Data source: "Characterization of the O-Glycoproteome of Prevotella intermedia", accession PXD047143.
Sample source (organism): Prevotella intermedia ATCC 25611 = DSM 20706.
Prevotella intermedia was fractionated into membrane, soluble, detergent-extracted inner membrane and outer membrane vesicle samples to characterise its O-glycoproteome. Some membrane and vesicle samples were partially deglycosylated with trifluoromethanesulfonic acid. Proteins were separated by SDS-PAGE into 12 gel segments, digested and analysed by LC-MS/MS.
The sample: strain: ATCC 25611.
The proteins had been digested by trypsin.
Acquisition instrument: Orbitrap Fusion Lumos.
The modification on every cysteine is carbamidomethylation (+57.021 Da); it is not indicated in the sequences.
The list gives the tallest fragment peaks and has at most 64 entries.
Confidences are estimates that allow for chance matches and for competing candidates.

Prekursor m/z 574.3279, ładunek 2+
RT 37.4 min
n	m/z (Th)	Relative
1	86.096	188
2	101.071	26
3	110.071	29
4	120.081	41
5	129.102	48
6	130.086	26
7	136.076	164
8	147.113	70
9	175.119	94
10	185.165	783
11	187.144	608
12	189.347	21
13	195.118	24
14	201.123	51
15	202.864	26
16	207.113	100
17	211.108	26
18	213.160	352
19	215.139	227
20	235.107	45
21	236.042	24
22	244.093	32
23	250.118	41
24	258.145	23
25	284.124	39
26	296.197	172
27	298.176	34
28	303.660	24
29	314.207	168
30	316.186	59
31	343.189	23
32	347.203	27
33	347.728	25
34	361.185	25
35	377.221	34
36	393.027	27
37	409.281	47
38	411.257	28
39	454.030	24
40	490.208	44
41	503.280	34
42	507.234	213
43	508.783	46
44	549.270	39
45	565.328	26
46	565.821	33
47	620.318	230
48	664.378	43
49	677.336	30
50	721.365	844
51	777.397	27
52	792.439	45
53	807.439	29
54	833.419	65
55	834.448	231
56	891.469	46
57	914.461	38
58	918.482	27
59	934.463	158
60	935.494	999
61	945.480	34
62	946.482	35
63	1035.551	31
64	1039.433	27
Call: LVTITICTAR (confidence 99%)
PTMs: only the fixed ones
Formula: C49H90N14O15S
Intensity explained: 76%
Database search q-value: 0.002
Order taken from the database: L1-V2, T8-A9
Assigned peaks: 175.12 y1 | 347.20 y3 | 507.23 y4 | 620.32 y5 | 721.37 y6 | 361.19 y6^2+ | 834.45 y7 | 935.49 y8 | 213.16 b2 | 314.21 b3 | 490.21 y4-NH3 | 508.78 y9-H2O^2+ | 296.20 b3-H2O | 409.28 b4-H2O | 185.17 a2 | 565.33 parent-H2O^2+ | 187.14 internal TI-CO | 201.12 internal VT | 215.14 internal TI | 298.18 internal TIT-H2O | 316.19 internal TIT | 86.10 immonium L/I